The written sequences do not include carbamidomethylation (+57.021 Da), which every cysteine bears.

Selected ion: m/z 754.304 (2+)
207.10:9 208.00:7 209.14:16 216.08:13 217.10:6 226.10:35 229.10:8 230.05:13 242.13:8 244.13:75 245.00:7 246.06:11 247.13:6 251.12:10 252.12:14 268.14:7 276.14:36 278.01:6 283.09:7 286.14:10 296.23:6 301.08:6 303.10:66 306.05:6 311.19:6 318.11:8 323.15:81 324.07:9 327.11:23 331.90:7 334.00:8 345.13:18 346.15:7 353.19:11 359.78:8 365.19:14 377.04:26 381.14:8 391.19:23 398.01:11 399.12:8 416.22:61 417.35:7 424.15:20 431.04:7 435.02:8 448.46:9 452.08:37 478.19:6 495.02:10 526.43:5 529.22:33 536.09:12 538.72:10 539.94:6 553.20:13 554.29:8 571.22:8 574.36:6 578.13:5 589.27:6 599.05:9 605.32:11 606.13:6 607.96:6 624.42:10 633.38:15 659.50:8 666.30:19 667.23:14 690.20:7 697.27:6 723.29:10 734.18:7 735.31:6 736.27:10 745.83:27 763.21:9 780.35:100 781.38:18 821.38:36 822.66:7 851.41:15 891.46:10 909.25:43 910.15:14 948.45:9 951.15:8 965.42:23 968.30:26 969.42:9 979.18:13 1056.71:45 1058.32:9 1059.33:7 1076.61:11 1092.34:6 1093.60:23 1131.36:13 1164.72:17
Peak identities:
230.05: b2
276.14: y2
377.04: b3
391.19: y3
605.32: y5
821.38: y7
968.30: y8
969.42: y8 M+1
1131.36: y9
Peptide call: DNM(ox)YFSEVDDTR
Posterior probability: 90%
Alternatives: none
Formula: C62H90N16O26S; Taxon: Bacillus subtilis; Measured neutral mass: 1506.593 Da; Residues whose order the peaks leave open: D1-N2, S6-E7, V8-D9, T11-R12

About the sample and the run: Organism(s): Bacillus subtilis subsp. subtilis NCIB 3610 = ATCC 6051 = DSM 10. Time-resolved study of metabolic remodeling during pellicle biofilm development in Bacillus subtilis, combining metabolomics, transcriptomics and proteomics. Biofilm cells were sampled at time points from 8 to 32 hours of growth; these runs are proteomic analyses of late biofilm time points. Sample details: strain: NCIB 3610; material: pellicle biofilm cells; time: 28 h. Proteolytic enzyme: trypsin. Ions fragmented via HCD. MS2 resolution: low (0.5 m/z tolerance).